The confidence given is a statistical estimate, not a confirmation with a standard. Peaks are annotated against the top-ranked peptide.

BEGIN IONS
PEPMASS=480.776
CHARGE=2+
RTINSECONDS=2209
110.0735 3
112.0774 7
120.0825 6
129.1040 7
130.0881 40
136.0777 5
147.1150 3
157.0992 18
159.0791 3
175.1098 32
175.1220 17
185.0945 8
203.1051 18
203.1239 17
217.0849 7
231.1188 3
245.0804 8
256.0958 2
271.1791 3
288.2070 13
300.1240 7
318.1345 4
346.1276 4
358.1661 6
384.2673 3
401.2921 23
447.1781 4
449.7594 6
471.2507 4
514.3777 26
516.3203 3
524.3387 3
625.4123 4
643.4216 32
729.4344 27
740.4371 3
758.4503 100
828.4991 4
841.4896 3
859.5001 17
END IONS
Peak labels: 175.1220 y(1) +R; 288.2070 y(2) +I; 401.2921 y(3) +L; 514.3777 y(4) +I; 643.4216 y(5) +E; 758.4503 y(6) +D; 859.5001 y(7) +T; 203.1051 b(2) +TT; 318.1345 b(3) +D; 447.1781 b(4) +E; 271.1791 y(2)-17; 384.2673 y(3)-17; 625.4123 y(5)-18; 740.4371 y(6)-18; 841.4896 y(7)-18; 185.0945 b(2)-18; 300.1240 b(3)-18; 175.1098 a(2); 217.0849 int TD; 245.0804 int DE; 346.1276 int TDE; 358.1661 int DEI; 471.2507 int DEIL
Peptide call: TTDEILIR
Estimated confidence: 99%
Share of listed intensity explained: 69%; Cleavages seen: 7 of 7; Protein match: Glutaryl-CoA dehydrogenase, mitochondrial (GCDH, Q92947); Taxon: Homo sapiens; Precursor neutral mass: 959.537 Da

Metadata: The sample analysed here came from Homo sapiens. The experiment used HCD for fragmentation.